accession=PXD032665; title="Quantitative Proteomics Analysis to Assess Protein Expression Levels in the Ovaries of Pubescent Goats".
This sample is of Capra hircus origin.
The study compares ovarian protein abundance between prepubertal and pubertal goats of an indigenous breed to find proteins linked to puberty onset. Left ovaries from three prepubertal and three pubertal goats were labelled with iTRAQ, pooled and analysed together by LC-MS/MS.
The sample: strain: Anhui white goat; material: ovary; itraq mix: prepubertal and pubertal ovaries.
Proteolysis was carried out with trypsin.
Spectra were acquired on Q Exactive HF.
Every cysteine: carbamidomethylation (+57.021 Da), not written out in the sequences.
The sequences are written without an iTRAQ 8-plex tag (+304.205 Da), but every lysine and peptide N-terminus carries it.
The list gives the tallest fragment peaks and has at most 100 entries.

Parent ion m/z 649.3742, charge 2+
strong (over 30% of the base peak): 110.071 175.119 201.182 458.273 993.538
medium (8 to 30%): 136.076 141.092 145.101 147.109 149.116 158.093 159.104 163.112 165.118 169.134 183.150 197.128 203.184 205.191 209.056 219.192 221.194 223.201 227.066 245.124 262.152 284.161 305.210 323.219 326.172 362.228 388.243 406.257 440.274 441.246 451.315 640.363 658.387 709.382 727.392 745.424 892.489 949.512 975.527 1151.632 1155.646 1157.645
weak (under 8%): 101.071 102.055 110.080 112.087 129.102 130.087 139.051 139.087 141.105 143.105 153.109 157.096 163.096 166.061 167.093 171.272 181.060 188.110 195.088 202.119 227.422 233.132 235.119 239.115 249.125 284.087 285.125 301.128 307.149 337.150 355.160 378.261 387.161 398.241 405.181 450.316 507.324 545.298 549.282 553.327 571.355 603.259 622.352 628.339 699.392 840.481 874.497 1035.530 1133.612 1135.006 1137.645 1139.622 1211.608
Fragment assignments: y1 +R 175.12, y2 +S 262.15, y4 +PV 458.27, y5 +I 571.36, y6 +S 658.39, y7 +S 745.42, y8 +F 892.49, b1 +T 406.26, b2 +F 553.33, b3 +S 640.36, b4 +S 727.39, b5 +I 840.48, y1-NH3 158.09, y2-NH3 245.12, y4-NH3 441.25, b3-H2O 622.35, b4-H2O 709.38, a1 378.26, int. PVS 284.16, Imm-R-NH3 112.09, whole tag 305.21
Proposed peptide: TFSSIPVSR [near certain]
Modifications: only the fixed ones; Elemental formula: C51[13C]7H96N15[15N]O17; Mass error: -0.5 ppm; Share of listed intensity explained: 27%; Bond coverage: 7 of 8; Observed mass: 1296.734 Da